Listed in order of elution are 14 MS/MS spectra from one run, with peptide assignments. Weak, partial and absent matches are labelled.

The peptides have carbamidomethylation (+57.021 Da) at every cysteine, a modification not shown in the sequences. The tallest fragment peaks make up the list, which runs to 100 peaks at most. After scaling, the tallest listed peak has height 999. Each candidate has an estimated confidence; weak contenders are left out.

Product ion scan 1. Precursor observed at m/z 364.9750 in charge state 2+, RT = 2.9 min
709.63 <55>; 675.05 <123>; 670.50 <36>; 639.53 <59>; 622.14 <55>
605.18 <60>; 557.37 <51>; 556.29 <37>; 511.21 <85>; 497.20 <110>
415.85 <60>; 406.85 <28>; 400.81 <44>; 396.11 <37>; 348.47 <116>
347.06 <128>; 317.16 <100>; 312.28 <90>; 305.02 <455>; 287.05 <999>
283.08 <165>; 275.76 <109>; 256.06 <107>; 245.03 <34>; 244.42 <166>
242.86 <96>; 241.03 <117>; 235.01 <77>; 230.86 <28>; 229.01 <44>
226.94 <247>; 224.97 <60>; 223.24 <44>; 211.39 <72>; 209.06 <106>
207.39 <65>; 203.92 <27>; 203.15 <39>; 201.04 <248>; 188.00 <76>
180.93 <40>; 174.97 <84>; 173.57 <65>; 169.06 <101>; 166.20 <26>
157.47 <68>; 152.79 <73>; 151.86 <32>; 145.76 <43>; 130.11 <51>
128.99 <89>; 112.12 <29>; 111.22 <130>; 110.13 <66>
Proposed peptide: no reliable match

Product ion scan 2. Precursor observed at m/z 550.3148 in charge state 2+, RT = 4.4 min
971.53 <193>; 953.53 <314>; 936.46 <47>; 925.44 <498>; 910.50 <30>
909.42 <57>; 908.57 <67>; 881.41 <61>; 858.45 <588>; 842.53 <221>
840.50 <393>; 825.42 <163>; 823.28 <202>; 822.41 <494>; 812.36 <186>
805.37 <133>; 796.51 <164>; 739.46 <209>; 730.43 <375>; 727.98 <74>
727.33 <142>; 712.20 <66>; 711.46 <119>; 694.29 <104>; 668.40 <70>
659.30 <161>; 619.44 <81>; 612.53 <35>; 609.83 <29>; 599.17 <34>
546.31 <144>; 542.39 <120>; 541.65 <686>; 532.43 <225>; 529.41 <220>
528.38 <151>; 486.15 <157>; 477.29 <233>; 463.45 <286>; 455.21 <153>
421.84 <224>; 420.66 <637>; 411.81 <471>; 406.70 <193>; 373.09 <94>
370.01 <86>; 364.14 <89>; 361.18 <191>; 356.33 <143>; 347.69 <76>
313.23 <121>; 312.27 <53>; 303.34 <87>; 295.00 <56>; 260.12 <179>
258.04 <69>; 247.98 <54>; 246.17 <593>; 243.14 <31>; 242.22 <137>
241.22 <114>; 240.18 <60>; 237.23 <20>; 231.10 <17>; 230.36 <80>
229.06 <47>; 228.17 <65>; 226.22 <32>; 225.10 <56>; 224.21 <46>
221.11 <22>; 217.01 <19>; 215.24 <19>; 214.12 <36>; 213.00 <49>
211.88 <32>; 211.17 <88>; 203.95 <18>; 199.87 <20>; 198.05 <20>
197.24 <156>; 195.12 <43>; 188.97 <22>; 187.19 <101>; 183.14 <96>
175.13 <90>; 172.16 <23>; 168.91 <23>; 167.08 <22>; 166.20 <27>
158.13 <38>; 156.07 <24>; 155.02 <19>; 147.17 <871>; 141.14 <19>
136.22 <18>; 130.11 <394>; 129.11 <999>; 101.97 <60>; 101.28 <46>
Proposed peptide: KLQALNADAR (99%)
Fragment matches:
541.65 → precursor-H2O²⁺
246.17 → y2
858.45 → y8
925.44 → b9
730.43 → y7
463.45 → b9²⁺
739.46 → b7
971.53 → y9
361.18 → y3
659.30 → y6
546.31 → y5
242.22 → b2
711.46 → a7
175.13 → y1
668.40 → b6
908.57 → b9-NH3
228.17 → y2-H2O
225.10 → b2-NH3
224.21 → b2-H2O
158.13 → y1-NH3

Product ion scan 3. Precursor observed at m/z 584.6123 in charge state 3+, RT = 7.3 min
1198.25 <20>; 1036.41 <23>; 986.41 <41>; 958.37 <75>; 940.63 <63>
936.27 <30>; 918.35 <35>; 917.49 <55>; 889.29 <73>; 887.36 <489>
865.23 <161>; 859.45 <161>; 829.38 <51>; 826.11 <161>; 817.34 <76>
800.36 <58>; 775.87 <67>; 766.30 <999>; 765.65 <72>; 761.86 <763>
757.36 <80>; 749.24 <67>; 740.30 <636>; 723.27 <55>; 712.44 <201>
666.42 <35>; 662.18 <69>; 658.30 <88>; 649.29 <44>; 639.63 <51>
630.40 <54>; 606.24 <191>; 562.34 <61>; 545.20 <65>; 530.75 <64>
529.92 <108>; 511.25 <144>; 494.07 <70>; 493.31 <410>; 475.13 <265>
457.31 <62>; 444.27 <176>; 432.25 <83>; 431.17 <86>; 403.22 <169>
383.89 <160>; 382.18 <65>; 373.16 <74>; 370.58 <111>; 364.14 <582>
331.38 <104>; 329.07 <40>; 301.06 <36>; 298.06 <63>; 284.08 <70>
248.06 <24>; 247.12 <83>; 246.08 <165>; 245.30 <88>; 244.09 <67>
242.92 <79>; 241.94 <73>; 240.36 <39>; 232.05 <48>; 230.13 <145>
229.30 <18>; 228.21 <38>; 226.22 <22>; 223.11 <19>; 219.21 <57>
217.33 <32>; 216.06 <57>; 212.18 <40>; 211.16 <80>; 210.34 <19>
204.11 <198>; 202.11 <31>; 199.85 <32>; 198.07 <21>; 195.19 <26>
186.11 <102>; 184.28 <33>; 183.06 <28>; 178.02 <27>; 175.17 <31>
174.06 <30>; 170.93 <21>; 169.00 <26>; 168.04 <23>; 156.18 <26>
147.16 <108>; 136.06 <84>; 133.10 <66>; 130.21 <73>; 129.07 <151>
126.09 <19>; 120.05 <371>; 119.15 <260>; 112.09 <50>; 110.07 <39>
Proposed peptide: TQARPGEFVCIECGK (99%)
Fragment matches:
766.30 → y6
761.86 → y13²⁺
740.30 → b7
364.14 → y3
887.36 → b8
493.31 → y4
120.05 → immonium F
475.13 → y4-H2O
204.11 → y2
606.24 → y5
444.27 → b8²⁺
865.23 → y7
826.11 → y14²⁺
383.89 → y6²⁺
129.07 → y1-H2O
230.13 → b2
370.58 → b7²⁺
147.16 → y1
186.11 → y2-H2O
284.08 → b3-NH3
749.24 → y6-NH3
457.31 → b4
630.40 → b11²⁺
986.41 → b9
301.06 → b3
202.11 → a2

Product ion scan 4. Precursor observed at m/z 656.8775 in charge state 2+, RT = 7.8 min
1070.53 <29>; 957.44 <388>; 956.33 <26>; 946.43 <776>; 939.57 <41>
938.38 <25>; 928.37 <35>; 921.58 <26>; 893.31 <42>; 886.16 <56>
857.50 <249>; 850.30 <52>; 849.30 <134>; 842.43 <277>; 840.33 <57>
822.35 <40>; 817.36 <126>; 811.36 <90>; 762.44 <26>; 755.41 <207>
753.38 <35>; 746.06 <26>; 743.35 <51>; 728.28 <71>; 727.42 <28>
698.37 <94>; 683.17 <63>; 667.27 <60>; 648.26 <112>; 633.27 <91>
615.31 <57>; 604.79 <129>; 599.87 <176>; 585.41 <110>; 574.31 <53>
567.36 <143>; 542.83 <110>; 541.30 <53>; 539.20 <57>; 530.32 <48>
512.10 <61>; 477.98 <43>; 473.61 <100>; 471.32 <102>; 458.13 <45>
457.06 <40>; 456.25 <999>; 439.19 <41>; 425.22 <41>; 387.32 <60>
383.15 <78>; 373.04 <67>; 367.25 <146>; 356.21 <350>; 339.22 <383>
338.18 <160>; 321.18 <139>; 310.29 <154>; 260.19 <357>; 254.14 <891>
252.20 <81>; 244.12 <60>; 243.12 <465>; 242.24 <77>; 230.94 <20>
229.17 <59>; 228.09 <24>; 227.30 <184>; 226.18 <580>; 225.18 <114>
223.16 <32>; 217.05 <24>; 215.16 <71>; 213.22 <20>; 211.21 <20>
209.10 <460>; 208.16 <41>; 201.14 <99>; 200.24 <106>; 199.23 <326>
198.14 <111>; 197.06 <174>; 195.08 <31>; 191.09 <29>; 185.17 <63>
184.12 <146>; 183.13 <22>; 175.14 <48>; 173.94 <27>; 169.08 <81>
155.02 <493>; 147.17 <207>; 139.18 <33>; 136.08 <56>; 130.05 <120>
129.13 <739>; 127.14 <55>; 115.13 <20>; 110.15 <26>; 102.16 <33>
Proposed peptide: NKLDSGIEPVLK (99%)
Fragment matches:
456.25 → y4
129.13 → y1-H2O
226.18 → b2-NH3
243.12 → b2
957.44 → y9
339.22 → b3-NH3
260.19 → y2
356.21 → b3
842.43 → y8
857.50 → b8
147.17 → y1
755.41 → y7
599.87 → y11²⁺
338.18 → b3-H2O
567.36 → y5-H2O
225.18 → b2-H2O
585.41 → y5
471.32 → b4
698.37 → y6
242.24 → y2-H2O
215.16 → a2
728.28 → b7
615.31 → b6
840.33 → b8-NH3
541.30 → b5-NH3
530.32 → a5
939.57 → y9-H2O
457.06 → y4+i
1070.53 → y10

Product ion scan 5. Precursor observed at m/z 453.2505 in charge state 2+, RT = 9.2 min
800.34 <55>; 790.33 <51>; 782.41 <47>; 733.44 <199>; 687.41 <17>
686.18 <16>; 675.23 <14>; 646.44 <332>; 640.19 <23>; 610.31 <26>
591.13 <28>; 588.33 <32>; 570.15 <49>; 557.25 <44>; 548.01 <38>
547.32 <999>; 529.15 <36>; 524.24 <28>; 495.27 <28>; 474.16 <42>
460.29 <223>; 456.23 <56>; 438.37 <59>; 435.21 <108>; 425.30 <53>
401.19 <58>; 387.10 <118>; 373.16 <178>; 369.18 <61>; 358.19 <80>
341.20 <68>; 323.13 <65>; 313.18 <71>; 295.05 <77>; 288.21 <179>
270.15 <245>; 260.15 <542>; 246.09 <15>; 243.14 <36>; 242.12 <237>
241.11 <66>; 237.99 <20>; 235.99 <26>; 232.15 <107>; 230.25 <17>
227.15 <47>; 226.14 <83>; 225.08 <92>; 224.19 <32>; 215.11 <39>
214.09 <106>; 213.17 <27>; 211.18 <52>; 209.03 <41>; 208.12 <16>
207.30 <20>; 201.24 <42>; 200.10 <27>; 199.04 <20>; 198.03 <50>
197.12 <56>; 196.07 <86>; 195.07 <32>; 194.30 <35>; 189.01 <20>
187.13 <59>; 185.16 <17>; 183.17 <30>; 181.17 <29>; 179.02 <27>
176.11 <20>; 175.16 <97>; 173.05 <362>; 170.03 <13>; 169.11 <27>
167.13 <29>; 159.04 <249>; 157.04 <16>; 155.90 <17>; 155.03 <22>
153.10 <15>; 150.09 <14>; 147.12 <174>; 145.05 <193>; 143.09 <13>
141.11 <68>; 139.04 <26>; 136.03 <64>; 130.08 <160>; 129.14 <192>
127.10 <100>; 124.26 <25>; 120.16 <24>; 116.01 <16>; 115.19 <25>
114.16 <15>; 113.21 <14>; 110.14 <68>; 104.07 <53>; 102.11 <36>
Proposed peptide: DGSVSSLLK (99%)
Fragment matches:
547.32 → y5
260.15 → y2
173.05 → b2
646.44 → y6
242.12 → b3-H2O
460.29 → y4
733.44 → y7
145.05 → a2
129.14 → y1-H2O
373.16 → y3
147.12 → y1
232.15 → a3
341.20 → b4-H2O
155.03 → b2-H2O

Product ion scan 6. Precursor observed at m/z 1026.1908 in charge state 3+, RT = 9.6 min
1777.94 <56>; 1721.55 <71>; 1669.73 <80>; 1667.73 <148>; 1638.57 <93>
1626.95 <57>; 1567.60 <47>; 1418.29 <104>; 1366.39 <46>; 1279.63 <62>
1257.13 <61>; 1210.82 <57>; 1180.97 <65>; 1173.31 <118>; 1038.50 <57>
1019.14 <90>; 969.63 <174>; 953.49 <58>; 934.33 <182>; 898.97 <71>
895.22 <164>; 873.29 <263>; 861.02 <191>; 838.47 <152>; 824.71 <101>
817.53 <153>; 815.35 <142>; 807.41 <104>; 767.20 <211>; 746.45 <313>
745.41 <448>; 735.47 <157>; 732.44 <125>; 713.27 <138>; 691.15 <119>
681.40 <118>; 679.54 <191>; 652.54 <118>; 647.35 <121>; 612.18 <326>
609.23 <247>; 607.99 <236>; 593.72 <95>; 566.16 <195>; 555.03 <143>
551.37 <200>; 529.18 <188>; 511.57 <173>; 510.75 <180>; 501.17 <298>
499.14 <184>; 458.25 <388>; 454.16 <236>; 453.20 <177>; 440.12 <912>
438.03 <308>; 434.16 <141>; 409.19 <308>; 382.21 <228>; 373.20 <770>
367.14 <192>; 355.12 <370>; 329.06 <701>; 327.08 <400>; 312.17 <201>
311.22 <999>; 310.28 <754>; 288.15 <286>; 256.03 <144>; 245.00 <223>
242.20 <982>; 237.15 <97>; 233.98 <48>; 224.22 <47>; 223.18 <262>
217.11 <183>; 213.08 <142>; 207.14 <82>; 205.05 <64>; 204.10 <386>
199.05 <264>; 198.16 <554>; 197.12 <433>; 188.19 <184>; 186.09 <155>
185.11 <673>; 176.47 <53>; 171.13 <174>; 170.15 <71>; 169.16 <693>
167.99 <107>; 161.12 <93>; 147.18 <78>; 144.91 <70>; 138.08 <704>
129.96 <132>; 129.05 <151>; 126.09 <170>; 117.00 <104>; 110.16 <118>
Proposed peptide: (+42.01)-AAGSEATTPVIVAAGAGGEEGEHVKPFKPEK (99%)
Fragment matches:
311.22 → b4-H2O
242.20 → b3
440.12 → b5-H2O
373.20 → y3
329.06 → b4
185.11 → b2
745.41 → y6
458.25 → b5
612.18 → b7-H2O
501.17 → y4
873.29 → y7
861.02 → y16-H2O²⁺
529.18 → b6
934.33 → y18²⁺
969.63 → y19²⁺
129.05 → y1-H2O
1667.73 → y15
713.27 → b8-H2O or y12²⁺
110.16 → immonium H
1418.29 → y28²⁺
1019.14 → y20²⁺
147.18 → y1
1279.63 → b27-H2O²⁺
1210.82 → b13
1777.94 → y17-H2O

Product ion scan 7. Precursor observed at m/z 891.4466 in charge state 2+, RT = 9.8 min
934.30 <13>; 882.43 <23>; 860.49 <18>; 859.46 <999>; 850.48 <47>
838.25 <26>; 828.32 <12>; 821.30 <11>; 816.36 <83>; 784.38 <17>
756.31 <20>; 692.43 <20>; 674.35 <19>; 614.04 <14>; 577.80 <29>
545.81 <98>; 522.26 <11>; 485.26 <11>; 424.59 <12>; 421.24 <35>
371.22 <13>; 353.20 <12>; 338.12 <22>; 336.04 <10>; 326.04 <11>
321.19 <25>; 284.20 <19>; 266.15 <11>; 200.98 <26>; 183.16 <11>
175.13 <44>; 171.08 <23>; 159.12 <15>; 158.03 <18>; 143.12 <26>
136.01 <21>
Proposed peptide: GIISAADRLEAAEM(+15.99)YR (90%)
Fragment matches:
175.13 → y1
577.80 → y9²⁺
143.12 → a2
321.19 → y2-NH3
171.08 → b2
882.43 → precursor-H2O²⁺
338.12 → y2
136.01 → immonium Y
756.31 → y6
784.38 → b8

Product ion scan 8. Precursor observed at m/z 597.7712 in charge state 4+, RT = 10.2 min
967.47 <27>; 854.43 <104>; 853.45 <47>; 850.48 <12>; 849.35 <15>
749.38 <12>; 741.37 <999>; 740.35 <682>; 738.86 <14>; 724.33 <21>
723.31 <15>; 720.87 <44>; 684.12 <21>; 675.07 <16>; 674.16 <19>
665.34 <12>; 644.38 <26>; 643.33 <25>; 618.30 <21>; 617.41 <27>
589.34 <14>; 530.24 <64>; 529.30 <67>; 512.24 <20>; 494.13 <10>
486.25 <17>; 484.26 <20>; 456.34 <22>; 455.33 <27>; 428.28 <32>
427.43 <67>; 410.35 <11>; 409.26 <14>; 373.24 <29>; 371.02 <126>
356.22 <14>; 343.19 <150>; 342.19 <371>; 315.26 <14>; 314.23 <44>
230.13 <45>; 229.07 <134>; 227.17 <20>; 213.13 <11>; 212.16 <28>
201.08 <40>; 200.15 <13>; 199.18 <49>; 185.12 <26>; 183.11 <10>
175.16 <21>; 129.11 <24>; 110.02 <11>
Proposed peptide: DPQDDDDLKLCSHTMMLPTR (90%)
Fragment matches:
229.07 → b4²⁺
373.24 → y3
185.12 → a2
175.16 → y1

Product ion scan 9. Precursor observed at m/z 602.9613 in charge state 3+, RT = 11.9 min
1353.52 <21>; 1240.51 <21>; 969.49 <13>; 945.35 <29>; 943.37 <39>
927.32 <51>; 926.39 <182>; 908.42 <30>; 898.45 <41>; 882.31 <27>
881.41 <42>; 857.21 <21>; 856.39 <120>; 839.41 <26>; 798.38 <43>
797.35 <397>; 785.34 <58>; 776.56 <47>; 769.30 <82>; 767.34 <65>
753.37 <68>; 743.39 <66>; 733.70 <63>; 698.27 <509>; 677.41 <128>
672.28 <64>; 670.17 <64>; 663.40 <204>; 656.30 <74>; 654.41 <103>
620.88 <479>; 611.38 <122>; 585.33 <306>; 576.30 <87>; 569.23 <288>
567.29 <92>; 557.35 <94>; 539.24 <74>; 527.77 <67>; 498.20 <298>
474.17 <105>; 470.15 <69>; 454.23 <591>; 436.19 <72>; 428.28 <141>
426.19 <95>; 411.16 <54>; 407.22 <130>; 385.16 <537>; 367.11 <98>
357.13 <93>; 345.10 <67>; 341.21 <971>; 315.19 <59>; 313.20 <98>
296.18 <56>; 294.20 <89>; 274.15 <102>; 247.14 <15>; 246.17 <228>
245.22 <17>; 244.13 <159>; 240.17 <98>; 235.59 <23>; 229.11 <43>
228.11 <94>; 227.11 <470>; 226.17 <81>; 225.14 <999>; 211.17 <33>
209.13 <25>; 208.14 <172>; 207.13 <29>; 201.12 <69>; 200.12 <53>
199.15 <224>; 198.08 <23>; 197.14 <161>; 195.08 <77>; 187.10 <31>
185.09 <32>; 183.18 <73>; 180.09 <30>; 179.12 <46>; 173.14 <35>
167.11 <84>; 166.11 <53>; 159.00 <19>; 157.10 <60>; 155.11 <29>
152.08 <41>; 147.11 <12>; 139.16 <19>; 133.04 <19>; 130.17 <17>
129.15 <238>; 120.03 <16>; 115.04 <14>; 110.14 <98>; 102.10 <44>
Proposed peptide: no peptide assigned

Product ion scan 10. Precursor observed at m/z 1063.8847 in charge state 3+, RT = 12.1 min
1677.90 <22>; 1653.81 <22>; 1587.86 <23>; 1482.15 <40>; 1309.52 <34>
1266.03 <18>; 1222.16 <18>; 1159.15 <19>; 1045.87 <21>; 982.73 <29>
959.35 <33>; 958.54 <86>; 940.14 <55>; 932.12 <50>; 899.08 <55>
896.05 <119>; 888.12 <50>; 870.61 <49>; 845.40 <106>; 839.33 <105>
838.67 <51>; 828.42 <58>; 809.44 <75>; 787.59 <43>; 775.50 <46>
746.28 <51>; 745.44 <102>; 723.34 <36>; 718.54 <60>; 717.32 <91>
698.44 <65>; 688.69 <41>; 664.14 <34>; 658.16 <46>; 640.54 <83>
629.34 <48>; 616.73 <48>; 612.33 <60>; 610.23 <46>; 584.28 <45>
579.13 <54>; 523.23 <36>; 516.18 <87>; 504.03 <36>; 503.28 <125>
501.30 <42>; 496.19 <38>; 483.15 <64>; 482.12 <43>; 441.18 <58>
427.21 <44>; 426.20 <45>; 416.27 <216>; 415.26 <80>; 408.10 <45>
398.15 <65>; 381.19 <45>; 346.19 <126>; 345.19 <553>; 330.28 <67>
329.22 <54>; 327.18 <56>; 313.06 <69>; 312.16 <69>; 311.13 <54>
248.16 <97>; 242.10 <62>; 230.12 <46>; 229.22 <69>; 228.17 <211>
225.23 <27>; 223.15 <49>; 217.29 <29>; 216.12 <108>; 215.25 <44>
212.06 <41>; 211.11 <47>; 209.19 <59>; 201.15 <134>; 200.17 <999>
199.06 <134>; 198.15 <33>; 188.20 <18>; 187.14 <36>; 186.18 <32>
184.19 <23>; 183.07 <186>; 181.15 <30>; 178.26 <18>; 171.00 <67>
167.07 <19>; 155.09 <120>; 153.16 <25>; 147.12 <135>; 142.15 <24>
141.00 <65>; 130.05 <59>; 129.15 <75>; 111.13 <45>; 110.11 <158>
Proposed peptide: NITNNADIQQMNRPSNVAHILQTLSAPTK (90%)
Fragment matches:
200.17 → a2
345.19 → y3
416.27 → y4
228.17 → b2
110.11 → immonium H
147.12 → y1
503.28 → y5
845.40 → y8
839.33 → y16²⁺ or b8-NH3
248.16 → y2
717.32 → y7
958.54 → y9
640.54 → y12²⁺
415.26 → a4
129.15 → y1-H2O
312.16 → b3-NH3
327.18 → y3-H2O
329.22 → b3
311.13 → b3-H2O
211.11 → b2-NH3
426.20 → b4-NH3
959.35 → y9+i

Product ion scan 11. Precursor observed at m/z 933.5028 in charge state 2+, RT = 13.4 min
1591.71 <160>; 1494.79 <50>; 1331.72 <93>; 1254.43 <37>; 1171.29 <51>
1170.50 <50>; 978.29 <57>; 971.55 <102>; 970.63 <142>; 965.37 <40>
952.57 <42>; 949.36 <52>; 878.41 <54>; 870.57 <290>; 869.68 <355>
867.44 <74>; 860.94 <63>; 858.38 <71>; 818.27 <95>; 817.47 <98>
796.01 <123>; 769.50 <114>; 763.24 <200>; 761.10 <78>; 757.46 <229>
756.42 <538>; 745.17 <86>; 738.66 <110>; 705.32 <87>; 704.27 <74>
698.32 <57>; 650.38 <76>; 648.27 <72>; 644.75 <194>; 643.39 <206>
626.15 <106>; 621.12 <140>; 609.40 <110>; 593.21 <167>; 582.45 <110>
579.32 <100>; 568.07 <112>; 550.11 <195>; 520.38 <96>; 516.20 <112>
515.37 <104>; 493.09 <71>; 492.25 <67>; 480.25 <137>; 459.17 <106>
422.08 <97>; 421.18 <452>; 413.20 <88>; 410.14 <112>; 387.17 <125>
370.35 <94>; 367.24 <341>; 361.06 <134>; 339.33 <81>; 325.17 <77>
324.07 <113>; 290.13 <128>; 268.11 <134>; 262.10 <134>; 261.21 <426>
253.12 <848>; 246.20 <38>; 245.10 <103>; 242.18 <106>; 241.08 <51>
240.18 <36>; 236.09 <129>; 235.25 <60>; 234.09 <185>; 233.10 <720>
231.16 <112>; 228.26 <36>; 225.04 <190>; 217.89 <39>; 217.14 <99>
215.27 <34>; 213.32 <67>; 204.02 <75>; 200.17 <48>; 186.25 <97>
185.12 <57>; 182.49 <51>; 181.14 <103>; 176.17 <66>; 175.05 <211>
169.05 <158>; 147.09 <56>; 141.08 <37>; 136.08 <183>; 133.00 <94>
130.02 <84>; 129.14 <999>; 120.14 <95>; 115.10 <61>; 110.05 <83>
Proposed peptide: KFPYCEATLLQQLVR (90%)
Fragment matches:
756.42 → y6
869.68 → y7
757.46 → y6+i
175.05 → y1
643.39 → y5
136.08 → immonium Y
970.63 → y8
387.17 → y3
796.01 → y13²⁺
515.37 → y4
971.55 → y8+i
120.14 → immonium F
878.41 → b7-H2O
1170.50 → y10
952.57 → y8-H2O

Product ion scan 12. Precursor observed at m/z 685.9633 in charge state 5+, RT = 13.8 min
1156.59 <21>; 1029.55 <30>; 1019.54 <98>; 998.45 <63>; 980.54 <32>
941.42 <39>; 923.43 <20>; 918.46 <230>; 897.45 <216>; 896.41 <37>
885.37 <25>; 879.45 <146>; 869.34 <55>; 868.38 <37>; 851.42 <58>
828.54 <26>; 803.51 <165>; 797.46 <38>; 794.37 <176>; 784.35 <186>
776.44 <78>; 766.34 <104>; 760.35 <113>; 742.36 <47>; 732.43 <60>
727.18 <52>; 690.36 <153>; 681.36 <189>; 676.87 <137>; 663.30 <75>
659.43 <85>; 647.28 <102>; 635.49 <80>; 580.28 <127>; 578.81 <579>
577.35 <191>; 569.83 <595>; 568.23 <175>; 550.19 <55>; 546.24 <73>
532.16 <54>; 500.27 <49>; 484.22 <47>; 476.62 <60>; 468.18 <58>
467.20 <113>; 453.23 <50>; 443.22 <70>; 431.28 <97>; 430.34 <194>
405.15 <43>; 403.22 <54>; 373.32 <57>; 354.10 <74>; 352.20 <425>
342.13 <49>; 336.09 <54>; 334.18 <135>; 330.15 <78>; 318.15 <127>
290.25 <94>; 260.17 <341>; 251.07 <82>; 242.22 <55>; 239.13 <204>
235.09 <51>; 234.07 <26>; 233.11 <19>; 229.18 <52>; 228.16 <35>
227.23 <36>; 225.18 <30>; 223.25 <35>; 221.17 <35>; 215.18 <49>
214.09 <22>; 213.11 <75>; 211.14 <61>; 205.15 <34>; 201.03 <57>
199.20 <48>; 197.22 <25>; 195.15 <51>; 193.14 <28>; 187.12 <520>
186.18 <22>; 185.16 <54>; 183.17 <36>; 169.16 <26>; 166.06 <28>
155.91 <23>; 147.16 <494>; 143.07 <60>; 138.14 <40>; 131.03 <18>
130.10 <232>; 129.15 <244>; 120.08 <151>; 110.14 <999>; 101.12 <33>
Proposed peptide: unassigned

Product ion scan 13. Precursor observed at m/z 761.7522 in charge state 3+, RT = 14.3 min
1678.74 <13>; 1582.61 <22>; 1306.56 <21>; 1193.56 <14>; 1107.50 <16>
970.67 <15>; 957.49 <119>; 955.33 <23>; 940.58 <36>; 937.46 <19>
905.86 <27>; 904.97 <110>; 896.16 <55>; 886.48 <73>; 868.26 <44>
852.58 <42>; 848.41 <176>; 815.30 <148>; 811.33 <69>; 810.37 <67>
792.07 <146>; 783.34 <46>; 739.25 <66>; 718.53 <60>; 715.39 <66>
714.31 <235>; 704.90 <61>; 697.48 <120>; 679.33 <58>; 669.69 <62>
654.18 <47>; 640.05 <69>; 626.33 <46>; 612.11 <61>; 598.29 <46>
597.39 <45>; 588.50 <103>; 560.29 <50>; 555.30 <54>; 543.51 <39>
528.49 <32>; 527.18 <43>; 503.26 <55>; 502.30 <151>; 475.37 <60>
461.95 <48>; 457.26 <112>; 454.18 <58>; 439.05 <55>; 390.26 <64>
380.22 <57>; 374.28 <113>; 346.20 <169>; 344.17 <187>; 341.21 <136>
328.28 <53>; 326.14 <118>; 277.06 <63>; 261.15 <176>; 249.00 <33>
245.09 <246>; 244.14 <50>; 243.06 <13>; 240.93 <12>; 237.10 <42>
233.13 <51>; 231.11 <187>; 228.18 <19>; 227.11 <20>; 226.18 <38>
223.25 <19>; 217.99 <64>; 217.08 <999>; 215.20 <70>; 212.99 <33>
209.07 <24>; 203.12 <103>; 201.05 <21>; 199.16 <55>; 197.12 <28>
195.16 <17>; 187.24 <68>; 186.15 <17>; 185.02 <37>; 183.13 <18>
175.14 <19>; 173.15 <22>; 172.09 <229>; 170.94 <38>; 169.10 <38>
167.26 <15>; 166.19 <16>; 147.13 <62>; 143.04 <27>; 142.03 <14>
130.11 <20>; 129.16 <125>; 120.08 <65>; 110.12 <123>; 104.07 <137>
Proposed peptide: MLTELLFELHVAATPDKLNK (99%)
Fragment matches:
217.08 → a2
245.09 → b2
714.31 → y6
261.15 → y2
848.41 → b7 or y15²⁺
346.20 → b3
502.30 → y4
815.30 → y7
792.07 → y14²⁺
104.07 → immonium M
129.16 → y1-H2O
110.12 → immonium H
957.49 → y9
374.28 → y3
457.26 → b4-H2O
904.97 → y16²⁺
588.50 → y11-H2O²⁺
886.48 → y8
715.39 → y6+i
120.08 → immonium F
147.13 → y1
718.53 → y13²⁺
503.26 → y4+i
244.14 → y2-NH3
597.39 → y11²⁺
1193.56 → y11

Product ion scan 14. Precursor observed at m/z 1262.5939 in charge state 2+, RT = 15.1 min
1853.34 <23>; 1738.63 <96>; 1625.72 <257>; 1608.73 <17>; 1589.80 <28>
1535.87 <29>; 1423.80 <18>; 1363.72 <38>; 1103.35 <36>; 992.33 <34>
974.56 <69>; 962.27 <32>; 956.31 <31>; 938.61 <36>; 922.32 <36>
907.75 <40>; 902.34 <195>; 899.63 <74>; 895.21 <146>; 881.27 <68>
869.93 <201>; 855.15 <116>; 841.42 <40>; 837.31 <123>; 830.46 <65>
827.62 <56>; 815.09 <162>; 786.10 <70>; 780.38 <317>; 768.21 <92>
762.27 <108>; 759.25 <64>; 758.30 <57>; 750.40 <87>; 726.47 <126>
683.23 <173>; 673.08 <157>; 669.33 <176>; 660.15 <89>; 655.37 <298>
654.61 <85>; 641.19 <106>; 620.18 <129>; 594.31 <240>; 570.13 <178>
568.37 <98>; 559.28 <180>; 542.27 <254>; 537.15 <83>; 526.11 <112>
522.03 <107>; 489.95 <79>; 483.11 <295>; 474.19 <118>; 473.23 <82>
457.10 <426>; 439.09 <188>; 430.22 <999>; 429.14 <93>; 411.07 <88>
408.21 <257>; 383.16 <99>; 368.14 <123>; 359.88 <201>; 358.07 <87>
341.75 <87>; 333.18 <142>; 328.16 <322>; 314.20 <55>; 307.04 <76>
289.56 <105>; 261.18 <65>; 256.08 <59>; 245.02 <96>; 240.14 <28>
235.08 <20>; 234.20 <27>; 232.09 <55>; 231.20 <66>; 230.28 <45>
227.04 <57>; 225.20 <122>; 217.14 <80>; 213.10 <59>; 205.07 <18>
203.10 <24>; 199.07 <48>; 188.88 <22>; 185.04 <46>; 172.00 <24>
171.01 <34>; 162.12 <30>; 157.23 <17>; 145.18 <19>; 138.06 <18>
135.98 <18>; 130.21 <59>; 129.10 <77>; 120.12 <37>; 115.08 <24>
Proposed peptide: SEPDDELLFDFLNSSQKEPTGR (99%)
Fragment matches:
430.22 → y4
1625.72 → y14
542.27 → y5-NH3
869.93 → y15²⁺
902.34 → y8
559.28 → y5
669.33 → y6-H2O
673.08 → b6
333.18 → y3
526.11 → b5-H2O
1738.63 → y15
429.14 → b4
768.21 → b7-H2O
411.07 → b4-H2O
217.14 → b2
786.10 → b7
881.27 → b8-H2O
758.30 → a7
314.20 → b3
199.07 → b2-H2O
1363.72 → y12
120.12 → immonium F
1103.35 → y10
1535.87 → b13
188.88 → a2
1608.73 → y14-NH3

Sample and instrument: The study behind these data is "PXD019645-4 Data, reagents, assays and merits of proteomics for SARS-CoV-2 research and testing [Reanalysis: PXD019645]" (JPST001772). Proteins were cut into peptides with trypsin. Data were collected on Orbitrap Fusion Lumos. Fragments were measured at unit resolution, so match them within 0.5 m/z.